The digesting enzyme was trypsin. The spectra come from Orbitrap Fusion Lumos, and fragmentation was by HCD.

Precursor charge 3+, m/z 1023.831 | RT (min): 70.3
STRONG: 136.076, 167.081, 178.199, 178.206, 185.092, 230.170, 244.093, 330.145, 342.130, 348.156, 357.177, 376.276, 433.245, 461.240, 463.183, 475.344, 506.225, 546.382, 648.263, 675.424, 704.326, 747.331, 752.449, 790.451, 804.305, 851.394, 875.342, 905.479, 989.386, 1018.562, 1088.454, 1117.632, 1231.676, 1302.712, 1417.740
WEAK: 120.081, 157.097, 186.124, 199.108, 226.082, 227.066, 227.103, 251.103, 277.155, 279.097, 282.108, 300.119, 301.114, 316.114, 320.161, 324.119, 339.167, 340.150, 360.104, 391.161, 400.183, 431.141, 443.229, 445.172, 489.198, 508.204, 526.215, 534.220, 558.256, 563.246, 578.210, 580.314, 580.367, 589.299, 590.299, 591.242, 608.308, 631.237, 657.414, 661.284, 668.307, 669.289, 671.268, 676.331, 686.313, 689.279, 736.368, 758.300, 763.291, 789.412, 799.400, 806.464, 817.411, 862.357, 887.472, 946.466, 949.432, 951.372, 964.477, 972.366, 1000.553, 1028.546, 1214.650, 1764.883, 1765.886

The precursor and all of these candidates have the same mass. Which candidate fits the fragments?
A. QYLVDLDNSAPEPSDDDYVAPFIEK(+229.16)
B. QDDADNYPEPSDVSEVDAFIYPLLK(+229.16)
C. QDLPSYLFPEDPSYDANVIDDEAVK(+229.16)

C, sequence QDLPSYLFPEDPSYDANVIDDEAVK(+229.16). Counting the matched b and y ions gives 1 for A, 2 for B and 17 for C.

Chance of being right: 99%
Peaks accounted for: 120.08 (Imm-F), 136.08 (Imm-Y), 157.10 (int. PS-CO), 167.08 (int. PS-H2O), 185.09 (int. PS), 199.11 (int. PE-CO), 226.08 (b2-H2O+), 227.07 (b2-NH3+), 227.10 (int. PE), 230.17 (whole tag), 244.09 (b2+), 251.10 (int. SY), 277.16 (int. YL), 279.10 (int. YD), 282.11 (int. DPS-H2O), 300.12 (int. DPS), 301.11 (int. DAN), 316.11 (int. DEA), 324.12 (int. PED-H2O), 330.15 (int. PSY-H2O), 339.17 (b3-H2O+), 340.15 (b3-NH3+), 342.13 (int. PED), 348.16 (int. PSY), 357.18 (b3+), 360.10 (int. DDE), 376.28 (y1+), 400.18 (int. DANV), 431.14 (int. DDEA), 461.24 (int. LPSY), 463.18 (int. DPSY), 475.34 (y2+), 489.20 (int. FPED), 526.22 (int. PEDPS), 534.22 (int. PSYDA), 546.38 (y3+), 608.31 (int. PSYLF), 648.26 (int. PSYDAN), 657.41 (y4-H2O+), 675.42 (y4+), 676.33 (a6+), 686.31 (b6-H2O+), 689.28 (int. PEDPSY), 704.33 (b6+), 789.41 (a7+), 790.45 (y5+), 799.40 (b7-H2O+), 817.41 (b7+), 887.47 (y6-H2O+), 905.48 (y6+), 946.47 (b8-H2O+), 964.48 (b8+), 1000.55 (y7-H2O+), 1018.56 (y7+), 1117.63 (y8+), 1214.65 (y9-NH3+), 1231.68 (y9+), 1302.71 (y10+), 1417.74 (y11+), 1764.88 (y14+), 1765.89 (y14+ M+1)